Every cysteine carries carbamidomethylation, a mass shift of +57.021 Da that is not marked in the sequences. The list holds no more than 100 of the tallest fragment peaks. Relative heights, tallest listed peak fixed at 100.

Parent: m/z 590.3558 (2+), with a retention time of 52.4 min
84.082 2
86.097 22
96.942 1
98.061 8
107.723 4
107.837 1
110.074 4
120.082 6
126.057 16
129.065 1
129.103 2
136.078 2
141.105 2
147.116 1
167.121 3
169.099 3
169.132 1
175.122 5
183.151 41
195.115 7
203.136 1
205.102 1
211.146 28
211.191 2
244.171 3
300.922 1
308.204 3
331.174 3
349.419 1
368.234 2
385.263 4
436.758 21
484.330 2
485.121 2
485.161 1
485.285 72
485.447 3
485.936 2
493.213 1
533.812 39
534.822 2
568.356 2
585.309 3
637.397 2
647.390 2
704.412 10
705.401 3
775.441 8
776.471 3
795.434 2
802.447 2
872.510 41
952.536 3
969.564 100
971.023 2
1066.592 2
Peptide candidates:
* LPPPAGYVPIR - near certain
Elemental formula: C57H90N14O13 | Theoretical neutral mass: 1178.6812 Da | Matched intensity: 84% | Cleavages seen: 9 of 10 | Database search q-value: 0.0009 | Protein: Splicing factor 3B subunit 1 (SF3B1, O75533) | Organism: Homo sapiens
Ions assigned: y1 at 175.122 | y3 at 385.263 | y4 at 484.330 | y5 at 647.390 | y6 at 704.412 | y7 at 775.441 | y8 at 872.510 | y8^2+ at 436.758 | y9 at 969.564 | y9^2+ at 485.285 | y10 at 1066.592 | y10^2+ at 533.812 | b2 at 211.146 | b3 at 308.204 | b8 at 795.434 | y3-NH3 at 368.234 | y9-NH3 at 952.536 | a2 at 183.151 | internal PA-CO at 141.105 | internal PP-CO at 167.121 | internal PA at 169.099 | internal PP at 195.115 | internal PPAGYV at 585.309 | imm L/I at 86.097 | imm Y at 136.078

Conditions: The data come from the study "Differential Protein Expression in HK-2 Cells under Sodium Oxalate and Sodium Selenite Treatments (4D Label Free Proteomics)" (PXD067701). The origin of the sample is Homo sapiens. Conditions of this sample: strain: HK-2; material: cells. Cleaved with trypsin. The instrument in this experiment was Q Exactive; ions were fragmented by HCD.